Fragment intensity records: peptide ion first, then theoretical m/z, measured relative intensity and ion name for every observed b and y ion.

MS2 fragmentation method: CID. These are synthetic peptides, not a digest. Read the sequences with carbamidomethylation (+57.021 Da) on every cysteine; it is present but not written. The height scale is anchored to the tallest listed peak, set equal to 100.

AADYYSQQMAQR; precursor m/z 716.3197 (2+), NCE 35
258.108	7	b3
303.178	25	y2
374.215	45	y3
381.190	1	y6^2
421.172	12	b4
505.255	47	y4
506.237	15	y8^2
584.235	45	b5
587.769	22	y9^2
633.314	39	y5
645.283	23	y10^2
671.267	15	b6
680.801	5	y11^2
761.372	25	y6
799.326	18	b7
848.404	100	y7
927.384	28	b8
1011.468	61	y8
1058.425	39	b9
1129.462	33	b10
1174.531	7	y9
1257.521	25	b11
1289.558	2	y10

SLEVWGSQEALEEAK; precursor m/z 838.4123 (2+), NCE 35
330.166	13	b3
347.193	7	y3
395.203	1	y7^2
429.234	16	b4
459.232	1	y8^2
476.235	21	y4
531.259	1	y10^2
589.319	15	y5
615.314	27	b5
624.299	8	y11^2
660.356	14	y6
672.335	6	b6
673.833	13	y12^2
738.354	16	y13^2
759.367	4	b7
789.399	16	y7
887.426	6	b8
917.457	9	y8
1004.490	21	y9
1016.468	8	b9
1061.511	100	y10
1087.505	9	b10
1200.589	22	b11
1247.590	71	y11
1329.632	13	b12
1346.659	15	y12
1458.675	8	b13
1475.701	2	y13
1529.712	7	b14

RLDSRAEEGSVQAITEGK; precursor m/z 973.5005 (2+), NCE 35
333.177	1	y3
385.219	75	b3
434.225	7	y4
466.756	5	y9^2
472.251	5	b4
495.267	1	y10^2
507.752	2	b9^2
547.309	2	y5
551.268	1	b10^2
559.788	2	y11^2
618.346	15	y6
624.309	5	y12^2
628.353	5	b5
659.828	2	y13^2
664.831	7	b12^2
699.390	6	b6
700.350	18	b13^2
746.404	7	y7
756.892	14	b14^2
781.394	10	y15^2
807.416	12	b15^2
828.432	19	b7
838.908	12	y16^2
845.473	14	y8
871.937	100	b16^2
895.450	9	y17^2
900.448	69	b17^2
932.505	28	y9
957.475	33	b8
989.526	22	y10
1014.496	4	b9
1101.528	1	b10
1118.569	14	y11
1200.597	3	b11
1247.611	4	y12
1318.649	10	y13
1328.655	7	b12
1399.692	3	b13
1474.750	4	y14
1512.776	2	b14
1561.782	88	y15
1676.809	4	y16
1742.867	1	b16
1789.893	2	y17
1799.888	2	b17